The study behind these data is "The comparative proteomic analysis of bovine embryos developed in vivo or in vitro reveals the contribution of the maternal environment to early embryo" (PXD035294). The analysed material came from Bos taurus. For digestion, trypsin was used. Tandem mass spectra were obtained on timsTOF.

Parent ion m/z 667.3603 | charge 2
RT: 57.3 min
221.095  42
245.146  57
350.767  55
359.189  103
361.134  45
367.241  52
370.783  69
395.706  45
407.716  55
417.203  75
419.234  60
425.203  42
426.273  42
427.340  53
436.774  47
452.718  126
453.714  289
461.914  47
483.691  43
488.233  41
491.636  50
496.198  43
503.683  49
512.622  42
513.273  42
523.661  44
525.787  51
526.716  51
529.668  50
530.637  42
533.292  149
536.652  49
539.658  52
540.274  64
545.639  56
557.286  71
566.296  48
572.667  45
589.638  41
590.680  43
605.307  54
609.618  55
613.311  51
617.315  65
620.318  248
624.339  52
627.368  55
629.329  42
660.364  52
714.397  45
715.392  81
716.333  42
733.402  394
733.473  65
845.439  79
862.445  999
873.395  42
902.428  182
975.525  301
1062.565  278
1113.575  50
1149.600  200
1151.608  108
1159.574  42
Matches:
1) ALSSLELSSDLAK: secure, 99%
Formula: C57H100N14O22; Calculated mass: 1332.7137 Da; Precursor error: -5.7 ppm; Intensity explained: 47%; Cleavages seen: 7 of 12; Source protein: Non-SMC condensin I complex subunit G (NCAPG, F1MUI7); Protein positions: 855-867; Order not shown by the fragments: A1-L2, S9-K13
Fragment ions:
221.095  42 = ?
245.146  57 = ?
350.767  55 = ?
359.189  103 = b4
361.134  45 = ?
367.241  52 = ?
370.783  69 = ?
395.706  45 = ?
407.716  55 = ?
417.203  75 = ?
419.234  60 = ?
425.203  42 = ?
426.273  42 = ?
427.340  53 = ?
436.774  47 = ?
452.718  126 = ?
453.714  289 = ?
461.914  47 = ?
483.691  43 = ?
488.233  41 = ?
491.636  50 = ?
496.198  43 = ?
503.683  49 = ?
512.622  42 = ?
513.273  42 = ?
523.661  44 = ?
525.787  51 = ?
526.716  51 = ?
529.668  50 = ?
530.637  42 = ?
533.292  149 = y5
536.652  49 = ?
539.658  52 = ?
540.274  64 = ?
545.639  56 = ?
557.286  71 = ?
566.296  48 = y11-H2O²⁺
572.667  45 = ?
589.638  41 = ?
590.680  43 = ?
605.307  54 = ?
609.618  55 = ?
613.311  51 = ?
617.315  65 = ?
620.318  248 = y6
624.339  52 = ?
627.368  55 = ?
629.329  42 = ?
660.364  52 = ?
714.397  45 = b7
715.392  81 = y7-H2O
716.333  42 = ?
733.402  394 = y7
733.473  65 = ?
845.439  79 = ?
862.445  999 = y8
873.395  42 = ?
902.428  182 = ?
975.525  301 = y9
1062.565  278 = y10
1113.575  50 = ?
1149.600  200 = y11
1151.608  108 = ?
1159.574  42 = ?